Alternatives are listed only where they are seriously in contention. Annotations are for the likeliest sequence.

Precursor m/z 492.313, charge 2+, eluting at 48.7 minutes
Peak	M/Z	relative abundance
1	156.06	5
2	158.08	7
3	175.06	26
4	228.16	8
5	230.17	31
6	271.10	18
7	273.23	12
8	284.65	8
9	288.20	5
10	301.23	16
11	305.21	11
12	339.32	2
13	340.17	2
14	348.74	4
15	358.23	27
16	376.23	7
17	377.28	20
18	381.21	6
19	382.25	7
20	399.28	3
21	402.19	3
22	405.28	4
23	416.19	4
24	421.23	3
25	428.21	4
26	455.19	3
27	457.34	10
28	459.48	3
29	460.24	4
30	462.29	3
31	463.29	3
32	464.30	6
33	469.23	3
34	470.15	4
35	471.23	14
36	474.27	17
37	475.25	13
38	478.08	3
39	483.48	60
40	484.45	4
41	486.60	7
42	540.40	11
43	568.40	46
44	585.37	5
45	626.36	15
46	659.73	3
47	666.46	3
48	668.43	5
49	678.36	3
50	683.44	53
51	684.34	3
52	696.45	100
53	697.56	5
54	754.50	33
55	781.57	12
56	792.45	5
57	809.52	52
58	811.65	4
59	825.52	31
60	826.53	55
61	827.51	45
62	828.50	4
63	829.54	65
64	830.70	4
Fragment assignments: y1 at 175.06, y2 at 288.20, y3 at 416.19, y5 at 626.36, y6 at 683.44, b1 at 301.23, b2 at 358.23, b3 at 471.23, b4 at 568.40, b5 at 696.45, b6 at 809.52, y1-NH3 at 158.08, y2-NH3 at 271.10, y3-NH3 at 399.28, y6-NH3 at 666.46, b5-H2O at 678.36, b6-NH3 at 792.45, a1 at 273.23, a4 at 540.40, a5 at 668.43, a6 at 781.57, precursor-H2O++ at 483.48, y6 iso1 at 684.34, b5 iso1 at 697.56
Plausible peptides:
* (+229.16)-AGLPQLR 70%
* (+229.16)-AGLQPLR 5%

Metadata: Taxon: Homo sapiens. Recorded for this sample: fraction: 5. The peptides result from digestion with trypsin. MS/MS on Orbitrap Fusion Lumos, fragmentation by CID. The fragment scans are low resolution (about ±0.5 m/z).